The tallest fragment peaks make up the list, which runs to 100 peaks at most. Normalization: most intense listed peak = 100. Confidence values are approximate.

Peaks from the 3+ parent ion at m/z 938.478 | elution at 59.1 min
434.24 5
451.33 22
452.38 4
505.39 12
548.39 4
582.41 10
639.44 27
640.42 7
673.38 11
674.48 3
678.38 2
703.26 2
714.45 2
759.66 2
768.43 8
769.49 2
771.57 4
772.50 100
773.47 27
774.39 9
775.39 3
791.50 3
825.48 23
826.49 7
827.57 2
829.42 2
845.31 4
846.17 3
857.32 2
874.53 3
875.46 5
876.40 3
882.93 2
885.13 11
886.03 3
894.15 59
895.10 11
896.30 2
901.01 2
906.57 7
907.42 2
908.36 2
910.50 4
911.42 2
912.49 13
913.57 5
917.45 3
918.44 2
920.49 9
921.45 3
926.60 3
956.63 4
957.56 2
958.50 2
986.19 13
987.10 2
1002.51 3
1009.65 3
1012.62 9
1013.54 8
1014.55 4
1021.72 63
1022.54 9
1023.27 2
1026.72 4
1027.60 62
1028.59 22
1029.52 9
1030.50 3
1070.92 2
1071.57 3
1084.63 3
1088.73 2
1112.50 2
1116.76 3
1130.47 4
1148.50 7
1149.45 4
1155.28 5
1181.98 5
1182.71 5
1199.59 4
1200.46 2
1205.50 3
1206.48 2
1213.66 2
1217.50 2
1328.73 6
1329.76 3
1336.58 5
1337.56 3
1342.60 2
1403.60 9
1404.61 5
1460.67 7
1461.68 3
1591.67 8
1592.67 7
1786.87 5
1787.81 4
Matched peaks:
* 451.33 = y1
* 582.41 = y2
* 639.44 = y3
* 768.43 = y4
* 825.48 = y5
* 912.49 = y6
* 1084.63 = y8
* 1213.66 = y9
* 1342.60 = y10
* 1786.87 = y14
* 894.15 = y14 2+
* 1021.72 = y17 2+
* 1155.28 = y20 2+
* 434.24 = b1
* 505.39 = b2
* 673.38 = b4
* 772.50 = b5
* 956.63 = b7
* 1027.60 = b8
* 901.01 = b15 2+
* 1116.76 = b20 2+
* 885.13 = y14-H2O 2+
* 920.49 = y15-H2O 2+
* 1012.62 = y17-H2O 2+
* 1009.65 = b8-H2O
* 986.19 = b17-H2O 2+
* 452.38 = y1 isotope
* 640.42 = y3 isotope
* 674.48 = b4 isotope
* 769.49 = y4 isotope
* 773.47 = b5 isotope
* 826.49 = y5 isotope
* 913.57 = y6 isotope
* 957.56 = b7 isotope
* 1028.59 = b8 isotope
* 1787.81 = y14 isotope
Possible sequences: {"(tmtpro)-EAPAVPSAPPSYEEATSGEGMK(tmtpro)": "confident"}
Modified residues: a TMTpro tag on the N-terminus and a TMTpro tag on K22 | Theoretical neutral mass: 2812.4086 Da | Intensity explained: 70% | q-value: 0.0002 | Organism: Homo sapiens | Observed mass: 2812.412 Da | Order not fixed by the main ion series: P3-A4, P6-S7, P9-Y12

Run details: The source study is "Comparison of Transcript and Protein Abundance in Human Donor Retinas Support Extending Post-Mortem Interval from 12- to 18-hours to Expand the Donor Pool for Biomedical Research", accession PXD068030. The sample analysed here came from Homo sapiens. The sample: material: retina (macular punch inferior to fovea); mixed in multiplex: post-mortem interval 12 h and 18 h, 7 donors; fraction: high pH fraction 21% acetonitrile. Cleaved with trypsin. The spectra come from Orbitrap Eclipse, and fragmentation was by CID. Expect fragment mass errors of up to 0.5 m/z.